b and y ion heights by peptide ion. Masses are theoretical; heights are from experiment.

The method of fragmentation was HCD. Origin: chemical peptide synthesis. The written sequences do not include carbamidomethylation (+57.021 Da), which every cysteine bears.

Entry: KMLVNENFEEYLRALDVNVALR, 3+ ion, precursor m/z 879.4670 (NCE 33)
175.119	383	y1+
260.143	91	b2+
288.203	40	y2+
373.227	172	b3+
472.295	131	b4+
671.420	525	y6+
701.912	151	y12++
766.433	202	y13++
786.447	71	y7+
830.954	131	y14++
899.531	40	y8+
904.489	172	y15++
961.510	353	y16++
970.568	101	y9+
1026.031	282	y17++
1083.053	999	y18++
1132.587	818	y19++
1189.129	676	y20++
1254.649	363	y21++

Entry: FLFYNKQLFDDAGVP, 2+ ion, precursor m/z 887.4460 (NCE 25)
116.071	310	y1+
215.139	70	y2+
261.160	320	b2+
408.228	210	b3+
571.292	60	b4+
601.324	30	b9++
658.837	100	b10++
685.334	70	b5+
716.351	380	b11++
751.869	360	b12++
757.370	20	y13++
780.380	999	b13++
813.429	50	b6+
829.914	160	b14++
941.488	100	b7+
1054.572	190	b8+
1201.641	110	b9+
1316.667	60	b10+
1366.664	20	y12+
1431.694	40	b11+
1502.731	20	b12+
1559.753	190	b13+
1658.821	90	b14+

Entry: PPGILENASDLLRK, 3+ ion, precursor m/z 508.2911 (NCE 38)
147.113	60	y1+
195.113	40	b2+
252.134	130	b3+
265.195	170	y4++
303.214	150	y2+
322.708	80	y5++
365.218	659	b4+
366.224	270	y6++
401.743	70	y7++
416.298	500	y3+
458.764	40	y8++
478.302	809	b5+
523.285	30	y9++
529.382	819	y4+
579.828	60	y10++
607.345	739	b6+
636.370	20	y11++
644.409	799	y5+
664.880	50	y12++
688.880	10	b13++
713.407	190	y13++
721.388	579	b7+
731.441	999	y6+
792.425	100	b8+
802.478	280	y7+
916.521	220	y8+
994.484	80	b10+
1045.564	160	y9+
1158.648	100	y10+
1271.732	10	y11+
1328.753	30	y12+

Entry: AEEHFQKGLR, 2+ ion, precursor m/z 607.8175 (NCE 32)
175.119	150	y1+
201.087	220	b2+
288.203	20	y2+
330.130	20	b3+
345.224	170	y3+
374.727	20	y6++
443.256	569	y7++
467.188	190	b4+
473.319	160	y4+
507.778	999	y8++
572.299	130	y9++
601.378	350	y5+
614.257	110	b5+
742.315	50	b6+
748.446	569	y6+
870.410	20	b7+
885.505	180	y7+
927.432	20	b8+
1014.548	130	y8+
1040.516	30	b9+